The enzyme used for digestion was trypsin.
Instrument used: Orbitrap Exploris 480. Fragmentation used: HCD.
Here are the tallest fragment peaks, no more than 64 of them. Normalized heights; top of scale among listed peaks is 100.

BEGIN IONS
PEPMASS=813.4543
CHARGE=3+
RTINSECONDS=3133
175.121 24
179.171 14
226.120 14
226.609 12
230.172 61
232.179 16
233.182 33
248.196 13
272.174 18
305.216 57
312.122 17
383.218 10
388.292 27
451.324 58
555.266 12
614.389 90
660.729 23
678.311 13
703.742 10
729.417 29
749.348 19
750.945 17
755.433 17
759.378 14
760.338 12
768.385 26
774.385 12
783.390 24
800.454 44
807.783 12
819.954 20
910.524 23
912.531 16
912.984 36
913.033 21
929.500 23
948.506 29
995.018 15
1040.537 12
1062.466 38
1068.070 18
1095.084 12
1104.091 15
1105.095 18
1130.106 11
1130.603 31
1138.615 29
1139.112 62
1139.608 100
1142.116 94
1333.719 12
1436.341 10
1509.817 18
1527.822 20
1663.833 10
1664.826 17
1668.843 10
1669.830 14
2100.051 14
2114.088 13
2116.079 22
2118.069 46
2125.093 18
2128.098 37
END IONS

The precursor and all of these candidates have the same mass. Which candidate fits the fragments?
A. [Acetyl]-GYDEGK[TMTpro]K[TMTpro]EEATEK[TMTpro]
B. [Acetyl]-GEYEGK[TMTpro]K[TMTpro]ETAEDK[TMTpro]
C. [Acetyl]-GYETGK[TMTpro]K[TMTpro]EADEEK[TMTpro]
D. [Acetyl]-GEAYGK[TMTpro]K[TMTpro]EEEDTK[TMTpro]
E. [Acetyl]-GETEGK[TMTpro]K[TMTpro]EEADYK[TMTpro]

E, [Acetyl]-GETEGK[TMTpro]K[TMTpro]EEADYK[TMTpro].

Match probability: 99%
Identified fragments:
305.216  tag ion
312.122  b3-18
451.324  y1
614.389  y2
703.742  y10^3+
729.417  y3
755.433  b8^2+
800.454  y4
807.783  precursor-17^3+
819.954  b9^2+
912.984  b11^2+
929.500  y5
948.506  b6
1040.537  y6-18